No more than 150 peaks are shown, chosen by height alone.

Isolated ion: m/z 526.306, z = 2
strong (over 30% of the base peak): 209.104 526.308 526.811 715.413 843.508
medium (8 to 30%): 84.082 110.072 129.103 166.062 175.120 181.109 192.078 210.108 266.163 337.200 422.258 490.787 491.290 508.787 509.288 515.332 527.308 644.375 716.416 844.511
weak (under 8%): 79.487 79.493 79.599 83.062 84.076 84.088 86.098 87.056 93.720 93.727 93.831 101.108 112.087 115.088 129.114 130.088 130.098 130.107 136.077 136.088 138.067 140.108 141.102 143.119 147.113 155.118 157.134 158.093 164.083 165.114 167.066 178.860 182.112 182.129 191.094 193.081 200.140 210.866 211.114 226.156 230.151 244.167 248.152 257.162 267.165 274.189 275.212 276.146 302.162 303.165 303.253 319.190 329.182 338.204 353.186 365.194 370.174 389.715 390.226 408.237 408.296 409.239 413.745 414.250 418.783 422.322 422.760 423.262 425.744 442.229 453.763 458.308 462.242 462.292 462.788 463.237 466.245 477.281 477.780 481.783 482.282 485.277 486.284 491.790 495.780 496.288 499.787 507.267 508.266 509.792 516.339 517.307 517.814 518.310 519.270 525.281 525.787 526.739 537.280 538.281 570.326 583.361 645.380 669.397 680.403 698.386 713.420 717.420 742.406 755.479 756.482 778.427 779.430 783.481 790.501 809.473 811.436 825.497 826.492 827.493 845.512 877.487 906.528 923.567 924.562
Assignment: AHKAEGK[Propionyl]VR [90%]
Formula: C45H78N16O13; Calculated monoisotopic mass: 1050.5934 Da; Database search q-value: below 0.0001; Organism: Homo sapiens
Peak identities: K-NH3 immonium 84.08 | K immonium 101.11 | H immonium 110.07 | R-NH3 immonium 112.09 | R immonium 129.11 | y1-NH3 158.09 | y1 175.12 | a2 181.11 | a2 13C 182.11 | b2-H2O 191.09 | internal-KA 200.14 | b2 209.10 | b2 13C 210.11 | b2 13C2 211.11 | y2-NH3 257.16 | internal-HK 266.16 | internal-HK 13C 267.17 | y2 274.19 | b3-H2O 319.19 | internal-KAE 329.18 | b3 337.20 | b3 13C 338.20 | b7++ 389.72 | b4-H2O 390.23 | b4 408.24 | b4 13C 409.24 | y7-NH3++ 413.75 | y7-NH3++ 13C 414.25 | y7++ 422.26 | y7++ 13C 422.76 | y7++ 13C2 423.26 | internal-AEGK[Propionyl] 442.23 | y3 458.31 | internal-HKAE 466.25 | y8-H2O++ 481.78 | y8-H2O++ 13C 482.28 | y8++ 490.79 | y8++ 13C 491.29 | y8++ 13C2 491.79 | a5 509.29 | y4 515.33 | y4 13C 516.34 | b5-H2O 519.27 | p++ 526.31 | p++ 13C 526.81 | p++ 13C2 527.31 | b5 537.28 | b5 13C 538.28 | y5 644.38 | y5 13C 645.38 | y6-NH3 698.39 | y6 715.41 | y6 13C 716.42 | y6 13C2 717.42 | b7 778.43 | b7 13C 779.43 | y7-H2O 825.50 | y7 843.51 | y7 13C 844.51 | y7 13C2 845.51 | b8 877.49

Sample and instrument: Organism: Homo sapiens. Enzyme: trypsin. For these measurements the instrument was Q Exactive HF and fragmentation was done by HCD.